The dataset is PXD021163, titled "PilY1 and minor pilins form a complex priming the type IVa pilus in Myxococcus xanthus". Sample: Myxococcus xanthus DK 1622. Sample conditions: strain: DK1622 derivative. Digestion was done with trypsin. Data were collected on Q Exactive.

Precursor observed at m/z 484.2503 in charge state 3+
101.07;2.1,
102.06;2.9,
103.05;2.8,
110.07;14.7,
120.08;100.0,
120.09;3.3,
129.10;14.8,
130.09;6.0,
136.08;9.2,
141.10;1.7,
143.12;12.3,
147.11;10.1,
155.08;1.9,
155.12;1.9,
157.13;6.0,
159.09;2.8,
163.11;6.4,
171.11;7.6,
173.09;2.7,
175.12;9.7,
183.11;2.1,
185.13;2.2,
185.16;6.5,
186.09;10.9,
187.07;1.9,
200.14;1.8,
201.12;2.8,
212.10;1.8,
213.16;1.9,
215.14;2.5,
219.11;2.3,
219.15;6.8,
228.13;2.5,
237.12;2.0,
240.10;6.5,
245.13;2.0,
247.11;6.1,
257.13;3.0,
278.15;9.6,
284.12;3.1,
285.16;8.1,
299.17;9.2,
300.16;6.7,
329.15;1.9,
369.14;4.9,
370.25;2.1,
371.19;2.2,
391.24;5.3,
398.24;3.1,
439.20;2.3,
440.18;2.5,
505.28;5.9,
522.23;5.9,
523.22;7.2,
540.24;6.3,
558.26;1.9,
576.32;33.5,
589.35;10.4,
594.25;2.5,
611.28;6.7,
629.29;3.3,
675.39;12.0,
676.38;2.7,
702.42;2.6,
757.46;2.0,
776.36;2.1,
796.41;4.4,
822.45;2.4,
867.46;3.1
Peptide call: QQEATAFVANLMK (confidence 0.99)
Modifications: none | Formula: C63H103N17O20S | Calculated mass: 1449.7286 Da | Explained intensity: 67% | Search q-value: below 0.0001 | Source protein: Uncharacterized protein (MXAN_2457, Q1D9J3) | Taxon: Myxococcus xanthus | Order not fixed by the main ion series: E3-T5
Assignments: imm(F) = 120.08, y5 = 576.32, y1-H2O = 129.10, internal VA-CO = 143.12, y6 = 675.39, internal AN = 186.09, y1 = 147.11, y2 = 278.15, internal ANL = 299.17, internal VAN = 285.16, internal VA = 171.11, b6-H2O = 611.28, b2-NH3 = 240.10, b5-H2O = 540.24, y1-NH3 = 130.09, y4 = 505.28, y3 = 391.24, b3-NH3 = 369.14, b6 = 629.29, internal VANL = 398.24, b2 = 257.13, imm(E) = 102.06, internal AT = 173.09, b4-NH3 = 440.18, internal NL = 228.13, internal AF = 219.11, b4-H2O = 439.20, b7 = 776.36, a1 = 101.07, internal LM = 245.13, internal AT-H2O = 155.08, b5 = 558.26, internal QEA = 329.15, internal NL-CO = 200.14